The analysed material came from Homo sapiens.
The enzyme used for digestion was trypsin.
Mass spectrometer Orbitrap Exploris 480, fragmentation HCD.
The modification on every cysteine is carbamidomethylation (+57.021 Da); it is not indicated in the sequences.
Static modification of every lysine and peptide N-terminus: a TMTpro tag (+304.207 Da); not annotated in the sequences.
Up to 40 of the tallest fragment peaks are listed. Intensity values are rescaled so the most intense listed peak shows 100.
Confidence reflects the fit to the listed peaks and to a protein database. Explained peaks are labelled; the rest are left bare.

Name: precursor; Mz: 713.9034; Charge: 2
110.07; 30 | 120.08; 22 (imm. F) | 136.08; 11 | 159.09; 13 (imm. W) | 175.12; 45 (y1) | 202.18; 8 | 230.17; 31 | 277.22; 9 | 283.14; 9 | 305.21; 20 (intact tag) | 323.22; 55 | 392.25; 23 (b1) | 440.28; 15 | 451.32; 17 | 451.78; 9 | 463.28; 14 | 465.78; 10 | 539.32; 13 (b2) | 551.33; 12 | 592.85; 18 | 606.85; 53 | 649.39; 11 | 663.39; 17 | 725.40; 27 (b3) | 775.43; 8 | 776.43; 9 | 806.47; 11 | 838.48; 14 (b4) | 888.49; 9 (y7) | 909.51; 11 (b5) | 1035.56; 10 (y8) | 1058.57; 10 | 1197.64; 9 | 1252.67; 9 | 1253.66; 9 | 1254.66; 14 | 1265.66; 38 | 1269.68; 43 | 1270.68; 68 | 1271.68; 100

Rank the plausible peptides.
SFWLATIER (99%)

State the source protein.
Collagen alpha-1(IV) chain (COL4A1, P02462), residues 1630 to 1638.

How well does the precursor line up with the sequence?
Error in ppm: -1.3 (calculated m/z 713.9043).

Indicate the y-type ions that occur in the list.
y1, y7 and y8.